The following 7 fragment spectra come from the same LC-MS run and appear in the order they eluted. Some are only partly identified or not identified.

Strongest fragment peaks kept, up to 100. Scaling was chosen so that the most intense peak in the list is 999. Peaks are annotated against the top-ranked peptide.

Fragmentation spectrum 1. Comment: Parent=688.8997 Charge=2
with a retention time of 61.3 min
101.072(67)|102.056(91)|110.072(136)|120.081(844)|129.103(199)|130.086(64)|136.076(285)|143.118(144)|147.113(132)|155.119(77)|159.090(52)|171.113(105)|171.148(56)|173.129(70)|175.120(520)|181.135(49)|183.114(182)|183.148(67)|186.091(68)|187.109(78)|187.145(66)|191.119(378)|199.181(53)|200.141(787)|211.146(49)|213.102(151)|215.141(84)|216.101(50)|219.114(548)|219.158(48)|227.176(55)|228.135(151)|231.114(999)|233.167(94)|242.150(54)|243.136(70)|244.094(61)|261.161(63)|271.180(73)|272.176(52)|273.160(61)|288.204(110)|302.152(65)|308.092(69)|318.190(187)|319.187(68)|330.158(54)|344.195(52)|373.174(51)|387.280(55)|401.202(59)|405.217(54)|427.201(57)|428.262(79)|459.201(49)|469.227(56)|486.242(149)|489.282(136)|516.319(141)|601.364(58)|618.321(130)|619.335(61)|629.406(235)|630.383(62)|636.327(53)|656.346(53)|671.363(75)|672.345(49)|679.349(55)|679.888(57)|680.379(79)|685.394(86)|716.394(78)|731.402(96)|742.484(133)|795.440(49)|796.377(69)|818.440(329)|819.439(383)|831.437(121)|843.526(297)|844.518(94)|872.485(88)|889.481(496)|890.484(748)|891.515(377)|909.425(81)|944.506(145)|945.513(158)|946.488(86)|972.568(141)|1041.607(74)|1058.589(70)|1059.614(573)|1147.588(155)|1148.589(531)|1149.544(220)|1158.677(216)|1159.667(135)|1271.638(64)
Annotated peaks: 175.120 is y1 +R; 288.204 is y2 +L; 516.319 is y4 +EV; 629.406 is y5 +I; 742.484 is y6 +L; 843.526 is y7 +T; 972.568 is y8 +E; 1059.614 is y9 +S; 1158.677 is y10 +V; 219.114 is b2 +AF; 405.217 is b4 +VS; 271.180 is y2-NH3; 1041.607 is y9-H2O; 191.119 is a2; 679.888 is precursor-H2O++; 680.379 is precursor-NH3++; 102.056 is E immonium; 120.081 is F immonium
Proposed sequence: AFVSETLIEVLR (99%)
PTMs: none; Cleavages seen: 9 of 11; Order not shown by the fragments: A1-F2, E9-V10

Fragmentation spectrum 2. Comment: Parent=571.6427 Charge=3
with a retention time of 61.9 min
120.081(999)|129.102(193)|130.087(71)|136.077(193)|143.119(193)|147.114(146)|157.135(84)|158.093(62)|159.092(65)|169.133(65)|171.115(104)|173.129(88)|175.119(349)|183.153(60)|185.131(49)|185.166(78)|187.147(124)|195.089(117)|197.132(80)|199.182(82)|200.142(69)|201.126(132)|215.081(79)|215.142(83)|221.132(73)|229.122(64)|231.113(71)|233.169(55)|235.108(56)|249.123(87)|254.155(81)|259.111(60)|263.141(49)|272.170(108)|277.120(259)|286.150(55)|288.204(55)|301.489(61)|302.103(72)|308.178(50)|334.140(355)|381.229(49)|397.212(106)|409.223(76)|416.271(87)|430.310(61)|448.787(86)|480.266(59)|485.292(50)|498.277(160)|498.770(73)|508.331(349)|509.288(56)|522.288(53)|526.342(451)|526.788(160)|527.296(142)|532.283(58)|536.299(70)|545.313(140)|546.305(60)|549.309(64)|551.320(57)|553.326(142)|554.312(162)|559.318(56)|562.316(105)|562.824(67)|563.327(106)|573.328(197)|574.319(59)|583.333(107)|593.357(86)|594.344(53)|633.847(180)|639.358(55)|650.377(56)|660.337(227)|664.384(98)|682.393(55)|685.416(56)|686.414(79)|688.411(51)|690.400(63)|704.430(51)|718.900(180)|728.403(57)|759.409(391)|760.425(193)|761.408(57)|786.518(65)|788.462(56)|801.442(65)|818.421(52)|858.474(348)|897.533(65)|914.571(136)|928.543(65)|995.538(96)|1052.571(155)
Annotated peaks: 175.119 is y1 +R; 416.271 is y3 +IQ; 545.313 is y4 +E; 660.337 is y5 +D; 759.409 is y6 +V; 858.474 is y7 +V; 995.538 is y8 +H; 498.277 is y8++; 1052.571 is y9 +G; 526.788 is y9++; 583.333 is y10++ +L; 633.847 is y11++ +T; 690.400 is y12++ +L; 718.900 is y13++ +G; 277.120 is b2 +[Formyl]-TF; 334.140 is b3 +G; 527.296 is b10++; 158.093 is y1-NH3; 286.150 is y2-NH3; 574.319 is y10-H2O++; 259.111 is b2-H2O; 249.123 is a2; 409.223 is TLGH internal; 120.081 is F immonium
Proposed sequence: [Formyl]-TFGLTLGHVVDEIQR (80%)

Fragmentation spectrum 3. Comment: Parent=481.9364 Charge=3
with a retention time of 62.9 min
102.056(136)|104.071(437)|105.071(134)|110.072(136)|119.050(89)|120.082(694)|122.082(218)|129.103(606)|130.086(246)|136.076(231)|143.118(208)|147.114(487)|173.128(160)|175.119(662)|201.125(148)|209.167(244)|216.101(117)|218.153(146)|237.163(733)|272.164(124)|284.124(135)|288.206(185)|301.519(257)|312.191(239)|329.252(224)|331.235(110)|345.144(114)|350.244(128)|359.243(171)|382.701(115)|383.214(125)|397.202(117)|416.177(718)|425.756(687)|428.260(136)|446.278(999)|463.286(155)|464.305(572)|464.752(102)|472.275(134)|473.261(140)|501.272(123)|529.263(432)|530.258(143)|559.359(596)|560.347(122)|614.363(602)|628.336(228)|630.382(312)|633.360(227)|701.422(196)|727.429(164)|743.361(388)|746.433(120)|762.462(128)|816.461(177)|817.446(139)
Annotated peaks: 175.119 is y1 +R; 288.206 is y2 +L; 359.243 is y3 +A; 446.278 is y4 +S; 559.359 is y5 +L; 630.382 is y6 +A; 701.422 is y7 +A; 816.461 is y8 +D; 216.101 is b2 +[Carbamidomethyl]-TG; 345.144 is b3 +E; 416.177 is b4 +A; 529.263 is b5 +I; 628.336 is b6 +V; 743.361 is b7 +D; 428.260 is y4-H2O; 501.272 is a5; 272.164 is ALS internal; 102.056 is E immonium
Proposed sequence: [Carbamidomethyl]-TGEAIVDAALSALR (65%)

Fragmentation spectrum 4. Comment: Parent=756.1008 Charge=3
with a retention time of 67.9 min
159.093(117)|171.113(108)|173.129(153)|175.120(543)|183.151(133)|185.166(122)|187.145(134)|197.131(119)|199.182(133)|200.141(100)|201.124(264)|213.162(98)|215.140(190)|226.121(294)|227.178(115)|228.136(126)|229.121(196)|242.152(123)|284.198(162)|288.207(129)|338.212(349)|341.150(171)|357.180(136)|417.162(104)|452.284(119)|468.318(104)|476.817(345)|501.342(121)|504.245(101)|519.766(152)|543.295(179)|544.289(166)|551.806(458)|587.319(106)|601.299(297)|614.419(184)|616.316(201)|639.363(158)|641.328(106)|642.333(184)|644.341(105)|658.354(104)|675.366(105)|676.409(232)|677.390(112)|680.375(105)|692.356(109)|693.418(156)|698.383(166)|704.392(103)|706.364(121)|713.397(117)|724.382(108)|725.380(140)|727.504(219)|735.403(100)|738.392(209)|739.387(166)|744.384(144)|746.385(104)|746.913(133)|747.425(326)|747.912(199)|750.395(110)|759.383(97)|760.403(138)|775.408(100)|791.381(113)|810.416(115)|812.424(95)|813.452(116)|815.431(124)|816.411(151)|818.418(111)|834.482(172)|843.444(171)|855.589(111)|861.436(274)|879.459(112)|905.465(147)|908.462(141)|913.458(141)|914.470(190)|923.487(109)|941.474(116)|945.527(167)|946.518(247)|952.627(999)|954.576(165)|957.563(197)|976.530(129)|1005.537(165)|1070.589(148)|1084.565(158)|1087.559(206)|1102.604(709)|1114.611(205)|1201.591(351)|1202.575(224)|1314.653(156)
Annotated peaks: 501.342 is y4; 614.419 is y5 +L; 727.504 is y6 +I; 855.589 is y7 +Q; 952.627 is y8 +P; 476.817 is y8++; 760.403 is b6; 861.436 is b7 +T; 1087.559 is b9 +PE; 1201.591 is b10 +N; 601.299 is b10++; 1314.653 is b11 +L; 706.364 is b12++ +P; 843.444 is b7-H2O; 941.474 is b8-NH3; 818.418 is b14-NH3++
Proposed sequence: YPEDK[Methyl]ITPENLPQILLQLK (25%) or YPE[Methyl]DKITPENLPQILLQLK (5%) or YPED[Methyl]KITPENLPQILLQLK (5%)
Localization is not certain.

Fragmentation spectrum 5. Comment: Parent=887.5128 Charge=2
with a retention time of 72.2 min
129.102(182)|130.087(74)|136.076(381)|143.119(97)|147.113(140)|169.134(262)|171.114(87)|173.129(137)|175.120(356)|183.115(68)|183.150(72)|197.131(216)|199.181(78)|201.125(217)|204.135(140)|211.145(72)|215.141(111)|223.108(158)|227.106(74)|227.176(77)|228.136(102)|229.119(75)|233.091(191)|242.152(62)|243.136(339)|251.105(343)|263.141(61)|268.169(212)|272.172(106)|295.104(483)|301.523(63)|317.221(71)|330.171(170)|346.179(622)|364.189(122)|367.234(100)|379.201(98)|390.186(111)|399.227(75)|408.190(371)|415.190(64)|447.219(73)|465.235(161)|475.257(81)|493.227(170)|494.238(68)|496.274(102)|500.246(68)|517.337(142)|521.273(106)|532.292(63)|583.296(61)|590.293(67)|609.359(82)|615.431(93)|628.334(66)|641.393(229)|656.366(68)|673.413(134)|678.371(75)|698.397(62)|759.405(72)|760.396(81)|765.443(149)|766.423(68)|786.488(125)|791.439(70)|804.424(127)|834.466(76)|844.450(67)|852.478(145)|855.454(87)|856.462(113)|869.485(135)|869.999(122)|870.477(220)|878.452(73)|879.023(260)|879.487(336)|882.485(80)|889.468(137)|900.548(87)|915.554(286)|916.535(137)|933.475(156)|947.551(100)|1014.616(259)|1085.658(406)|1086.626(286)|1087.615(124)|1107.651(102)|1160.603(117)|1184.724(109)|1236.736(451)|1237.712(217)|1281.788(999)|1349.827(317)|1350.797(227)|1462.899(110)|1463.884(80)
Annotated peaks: 147.113 is y1 +K; 204.135 is y2 +G; 317.221 is y3 +L; 517.337 is y5 +SL; 673.413 is y6 +K[Formyl]; 915.554 is y8 +EL; 1014.616 is y9 +V; 1085.658 is y10 +A; 1184.724 is y11 +V; 1281.788 is y12 +P; 641.393 is y12++; 251.105 is b2 +YS; 364.189 is b3 +L; 493.227 is b4 +E; 590.293 is b5 +P; 760.396 is b7 +VA; 129.102 is y1-H2O; 130.087 is y1-NH3; 233.091 is b2-H2O; 346.179 is b3-H2O; 223.108 is a2; 465.235 is a4; 268.169 is PVA internal; 367.234 is PVAV internal; 399.227 is ELK[Formyl] internal; 136.076 is Y immonium
Proposed sequence: YSLEPVAVELK[Formyl]SLLGK (90%)
PTMs: formylation on K11; Cleavages seen: 12 of 15; Order not shown by the fragments: Y1-S2, E9-L10, S12-L13

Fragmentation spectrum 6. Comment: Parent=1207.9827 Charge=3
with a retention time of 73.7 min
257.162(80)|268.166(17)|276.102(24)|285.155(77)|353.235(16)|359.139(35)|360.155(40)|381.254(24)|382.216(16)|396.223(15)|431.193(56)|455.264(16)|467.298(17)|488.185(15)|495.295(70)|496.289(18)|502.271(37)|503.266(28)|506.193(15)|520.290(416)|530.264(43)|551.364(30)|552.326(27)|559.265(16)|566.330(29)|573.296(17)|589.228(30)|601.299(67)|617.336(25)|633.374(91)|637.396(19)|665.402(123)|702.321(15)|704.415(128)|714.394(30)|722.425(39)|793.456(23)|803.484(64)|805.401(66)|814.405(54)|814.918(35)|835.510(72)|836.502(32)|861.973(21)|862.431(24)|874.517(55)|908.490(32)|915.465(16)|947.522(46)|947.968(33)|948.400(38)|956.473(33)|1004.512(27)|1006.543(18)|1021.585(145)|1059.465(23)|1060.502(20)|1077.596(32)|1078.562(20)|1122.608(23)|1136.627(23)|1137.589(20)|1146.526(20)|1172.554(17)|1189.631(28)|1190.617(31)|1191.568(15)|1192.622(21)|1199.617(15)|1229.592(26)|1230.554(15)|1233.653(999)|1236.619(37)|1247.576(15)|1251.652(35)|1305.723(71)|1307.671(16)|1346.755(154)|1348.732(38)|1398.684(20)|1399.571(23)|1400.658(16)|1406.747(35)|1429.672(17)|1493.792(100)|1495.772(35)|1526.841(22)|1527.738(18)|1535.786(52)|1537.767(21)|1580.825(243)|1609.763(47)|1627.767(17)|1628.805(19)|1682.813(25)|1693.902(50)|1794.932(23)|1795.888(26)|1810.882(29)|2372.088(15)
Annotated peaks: no assignments
Proposed sequence: unidentified

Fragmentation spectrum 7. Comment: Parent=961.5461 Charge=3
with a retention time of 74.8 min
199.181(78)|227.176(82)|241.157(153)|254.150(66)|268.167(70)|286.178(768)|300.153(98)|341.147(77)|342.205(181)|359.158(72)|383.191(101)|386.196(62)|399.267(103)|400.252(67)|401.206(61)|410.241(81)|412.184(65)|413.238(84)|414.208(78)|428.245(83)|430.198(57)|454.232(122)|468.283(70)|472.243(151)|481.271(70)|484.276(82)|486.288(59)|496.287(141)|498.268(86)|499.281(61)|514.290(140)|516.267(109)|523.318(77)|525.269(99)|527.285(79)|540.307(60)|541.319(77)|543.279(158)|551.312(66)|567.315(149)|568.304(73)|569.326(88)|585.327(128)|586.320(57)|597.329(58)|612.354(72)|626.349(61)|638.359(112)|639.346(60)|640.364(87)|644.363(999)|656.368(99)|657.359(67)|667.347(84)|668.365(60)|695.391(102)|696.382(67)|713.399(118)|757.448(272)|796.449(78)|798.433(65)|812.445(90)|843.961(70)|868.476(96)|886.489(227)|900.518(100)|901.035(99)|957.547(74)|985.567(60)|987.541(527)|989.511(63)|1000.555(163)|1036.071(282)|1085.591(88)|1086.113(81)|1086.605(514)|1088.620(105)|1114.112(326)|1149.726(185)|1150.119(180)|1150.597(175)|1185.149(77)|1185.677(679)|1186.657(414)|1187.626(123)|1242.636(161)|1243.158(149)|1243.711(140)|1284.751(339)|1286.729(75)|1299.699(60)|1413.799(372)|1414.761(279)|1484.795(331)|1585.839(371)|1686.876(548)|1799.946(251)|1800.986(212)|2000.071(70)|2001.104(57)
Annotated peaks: 644.363 is y5; 757.448 is y6 +I; 886.489 is y7 +E; 987.541 is y8 +T; 1086.605 is y9 +V; 1185.677 is y10 +V; 1284.751 is y11 +V; 1413.799 is y12 +E; 1484.795 is y13 +A; 1585.839 is y14 +T; 843.961 is y15++ +T; 900.518 is y16++ +L; 1000.555 is y18++ +SL; 1036.071 is y19++ +A; 1114.112 is y21++ +GV; 1185.149 is y23++ +AA; 286.178 is b3 +TAL; 399.267 is b4 +L; 514.290 is b5 +D; 585.327 is b6 +A; 656.368 is b7 +A; 812.445 is b9 +GV; 401.206 is y3-H2O; 626.349 is y5-H2O; 868.476 is y7-H2O; 268.167 is b3-H2O; 567.315 is b6-H2O; 638.359 is b7-H2O; 199.181 is LL-CO internal; 227.176 is LL internal; 342.205 is LLD internal; 413.238 is ALLD internal; 468.283 is EIPK internal
Proposed sequence: TALLDAAGVASLLTTAEVVVTEIPKE[Methyl]EK (30%) or TALLDAAGVASLLTTAEVVVTEIPKEE[Methyl]K (30%) or TALLDAAGVASLLTTAEVVVTEIPK[Methyl]EEK (15%) or TALLDAAGVASLLTTAEVVVTEIPKEEK[Methyl] (10%)
Localization is not certain.

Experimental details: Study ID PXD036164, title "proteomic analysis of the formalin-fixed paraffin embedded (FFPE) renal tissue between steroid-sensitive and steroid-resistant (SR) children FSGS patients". Biological source: Homo sapiens. Pediatric focal segmental glomerulosclerosis patients were compared by steroid response to find proteins and pathways linked to steroid resistance. Formalin-fixed paraffin-embedded renal biopsies from steroid-sensitive and steroid-resistant patients were profiled by label-free LC-MS/MS proteomics. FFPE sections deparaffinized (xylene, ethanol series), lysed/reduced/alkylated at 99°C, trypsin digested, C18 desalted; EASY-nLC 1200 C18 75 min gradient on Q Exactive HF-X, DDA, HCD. Recorded for this sample: material: kidney biopsy, formalin-fixed paraffin-embedded; clinical group: focal segmental glomerulosclerosis (children). Protease: trypsin. Fragmentation = HCD.